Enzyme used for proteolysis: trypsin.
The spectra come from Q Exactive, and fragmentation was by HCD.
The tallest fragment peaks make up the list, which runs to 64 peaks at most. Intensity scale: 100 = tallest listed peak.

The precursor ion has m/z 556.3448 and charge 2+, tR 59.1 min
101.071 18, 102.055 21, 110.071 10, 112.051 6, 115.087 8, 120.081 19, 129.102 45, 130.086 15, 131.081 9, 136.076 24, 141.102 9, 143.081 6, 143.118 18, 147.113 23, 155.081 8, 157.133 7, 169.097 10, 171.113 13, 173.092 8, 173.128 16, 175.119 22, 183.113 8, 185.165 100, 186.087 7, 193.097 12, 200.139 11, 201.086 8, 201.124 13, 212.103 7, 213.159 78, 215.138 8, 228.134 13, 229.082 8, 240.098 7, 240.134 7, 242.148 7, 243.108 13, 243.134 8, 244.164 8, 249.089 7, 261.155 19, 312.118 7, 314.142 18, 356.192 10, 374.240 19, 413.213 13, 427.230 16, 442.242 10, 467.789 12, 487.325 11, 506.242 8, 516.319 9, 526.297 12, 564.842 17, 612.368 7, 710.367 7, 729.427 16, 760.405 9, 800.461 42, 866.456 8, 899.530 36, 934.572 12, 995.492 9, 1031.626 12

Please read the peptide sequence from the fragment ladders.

The neutral mass is 1110.675 Da for the 2+ precursor at m/z 556.3448.

The y-ion series, read from the C-terminus, with a start of 19.018 (water plus a proton):
y1 147.113: +128.095 = K
y2 261.155: +114.042 = N
y3 374.240: +113.085 = L/I
y4 487.325: +113.085 = L/I
y6 729.427: +242.102 = a gap that may be N + Q (this step gives no order)
y7 800.461: +71.034 = A
y8 899.530: +99.069 = V
The gap from the last y ion to the whole peptide (MH+) is 212.15, which corresponds to a gap that may be L/I + V (this step gives no order)

Together the steps give [212.15 Da]VA[242.102 Da]LLNK, with each open stretch written as its mass. Any L could be I.

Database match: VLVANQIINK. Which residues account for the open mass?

212.15 = VL (calculated 212.152)
242.102 = NQ (calculated 242.102)
Its calculated mass is 1110.676 Da, and the precursor gives 1110.675.

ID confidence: confident
Peak labels:
  147.113 y1
  261.155 y2
  374.240 y3
  487.325 y4
  729.427 y6
  800.461 y7
  899.530 y8
  213.159 b2
  129.102 y1-18
  130.086 y1-17
  185.165 a2
  356.192 int. NQI
  413.213 int. VANQ
  427.230 int. ANQI
  101.071 imm Q